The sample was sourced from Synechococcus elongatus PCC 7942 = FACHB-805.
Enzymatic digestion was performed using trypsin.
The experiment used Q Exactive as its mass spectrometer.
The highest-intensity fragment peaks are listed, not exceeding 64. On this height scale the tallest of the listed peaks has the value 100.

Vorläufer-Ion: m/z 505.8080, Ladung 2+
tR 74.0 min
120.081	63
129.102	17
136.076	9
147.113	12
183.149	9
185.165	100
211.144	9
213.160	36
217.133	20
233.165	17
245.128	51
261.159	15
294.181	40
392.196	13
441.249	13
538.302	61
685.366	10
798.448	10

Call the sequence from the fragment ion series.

For the precursor at m/z 505.8080 in charge state 2+, the neutral mass is 1009.601 Da.

Series: y; read from: C-terminus; start: water plus a proton (19.018):
y1 147.113: +128.095 = K
y2 294.181: +147.068 = F
y3 441.249: +147.068 = F
y4 538.302: +97.053 = P
y5 685.366: +147.064 = F
y6 798.448: +113.082 = L/I
MH+ - last y ion: 212.16 = a mass that would fit L/I + V

So far the sequence reads [gap 212.16]LFPFFK, with masses in place of the unread parts. Leu and Ile weigh the same, so both are written L.

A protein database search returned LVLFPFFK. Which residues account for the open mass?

LV weighs 212.152, for the gap of 212.16.
Whole peptide: calculated 1009.600 Da, measured 1009.601.

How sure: 0.99
Fragment annotation: 147.11 = y1, 294.18 = y2, 441.25 = y3, 538.30 = y4, 685.37 = y5, 798.45 = y6, 213.16 = b2, 129.10 = y1-H2O, 185.17 = a2, 217.13 = internal FP-CO, 233.17 = internal LF-CO, 245.13 = internal FP, 261.16 = internal LF, 392.20 = internal FPF, 120.08 = immonium F